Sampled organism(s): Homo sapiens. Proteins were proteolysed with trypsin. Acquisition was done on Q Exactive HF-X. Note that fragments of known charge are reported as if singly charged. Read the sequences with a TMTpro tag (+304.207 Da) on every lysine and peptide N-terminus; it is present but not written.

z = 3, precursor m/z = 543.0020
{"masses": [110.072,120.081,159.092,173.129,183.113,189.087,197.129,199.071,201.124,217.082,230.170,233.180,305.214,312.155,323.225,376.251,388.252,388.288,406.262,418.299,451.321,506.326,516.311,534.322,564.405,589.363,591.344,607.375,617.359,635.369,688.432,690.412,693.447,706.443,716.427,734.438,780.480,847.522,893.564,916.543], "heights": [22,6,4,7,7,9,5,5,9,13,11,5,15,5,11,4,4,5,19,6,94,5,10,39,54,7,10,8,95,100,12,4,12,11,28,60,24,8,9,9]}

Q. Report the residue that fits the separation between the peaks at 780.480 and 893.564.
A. Subtraction gives 113.084, which matches the residue mass of leucine or isoleucine (L/I) (113.084).

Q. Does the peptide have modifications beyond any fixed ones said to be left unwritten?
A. No, none.

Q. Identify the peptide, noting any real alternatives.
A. TQTVLSELK - 99%

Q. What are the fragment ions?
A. internal-TV-CO 173.13, internal-TV-H2O 183.11, internal-SE-CO 189.09, internal-SE-H2O 199.07, internal-TV 201.12, internal-SE 217.08, intact tag 305.21, b1 406.26, y1 451.32, a2 506.33, b2-H2O 516.31, b2 534.32, y2 564.41, a3 607.38, b3-H2O 617.36, b3 635.37, y3 693.45, a4 706.44, b4-H2O 716.43, b4 734.44, y4 780.48, b5 847.52, y5 893.56, b6-H2O 916.54